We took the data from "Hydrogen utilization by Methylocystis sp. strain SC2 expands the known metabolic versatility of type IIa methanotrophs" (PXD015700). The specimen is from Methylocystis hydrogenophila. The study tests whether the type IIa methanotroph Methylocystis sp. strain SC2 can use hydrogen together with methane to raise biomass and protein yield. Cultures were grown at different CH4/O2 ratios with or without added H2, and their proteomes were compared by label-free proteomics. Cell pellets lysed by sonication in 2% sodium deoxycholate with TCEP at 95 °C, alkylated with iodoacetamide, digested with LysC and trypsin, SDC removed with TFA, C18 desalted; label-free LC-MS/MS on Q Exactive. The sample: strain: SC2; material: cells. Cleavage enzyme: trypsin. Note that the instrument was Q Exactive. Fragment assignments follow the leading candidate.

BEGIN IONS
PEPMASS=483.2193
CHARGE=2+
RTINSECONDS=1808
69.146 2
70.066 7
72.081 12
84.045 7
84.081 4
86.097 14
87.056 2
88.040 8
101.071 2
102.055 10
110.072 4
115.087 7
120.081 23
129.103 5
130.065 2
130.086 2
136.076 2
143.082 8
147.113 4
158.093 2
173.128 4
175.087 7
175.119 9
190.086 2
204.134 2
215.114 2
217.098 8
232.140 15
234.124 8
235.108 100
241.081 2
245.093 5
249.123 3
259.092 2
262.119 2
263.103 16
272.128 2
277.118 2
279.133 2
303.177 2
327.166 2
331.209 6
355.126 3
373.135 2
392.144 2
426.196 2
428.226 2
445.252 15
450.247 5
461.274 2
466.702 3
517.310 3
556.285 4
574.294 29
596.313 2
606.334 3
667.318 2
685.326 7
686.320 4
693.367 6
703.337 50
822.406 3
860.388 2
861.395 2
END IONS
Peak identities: 175.119 (y_1 +R), 232.140 (y_2 +G), 331.209 (y_3 +V), 445.252 (y_4 +N), 574.294 (y_5 +E), 703.337 (y_6 +E), 263.103 (b_2 +DF), 392.144 (b_3 +E), 158.093 (y_1-NH3), 215.114 (y_2-NH3), 428.226 (y_4-NH3), 556.285 (y_5-H2O), 685.326 (y_6-H2O), 245.093 (b_2-H2O), 88.040 (a_1), 235.108 (a_2), 241.081 (int(EE-H2O)), 249.123 (int(FE-CO)), 259.092 (int(EE)), 277.118 (int(FE)), 355.126 (int(EEN-H2O)), 373.135 (int(EEN)), 72.081 (imm(V)), 84.045 (imm(E-H2O)), 87.056 (imm(N)), 102.055 (imm(E)), 120.081 (imm(F))
Candidates, best first:
#1 DFEENVGR, almost certain
Modified residues: none; Elemental formula: C40H60N12O16; Theoretical neutral mass: 964.4250 Da; Precursor error: -1.0 ppm; Cleavages seen: 6 of 7; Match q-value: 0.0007; Observed mass: 964.424 Da; Order taken from the database: D1-F2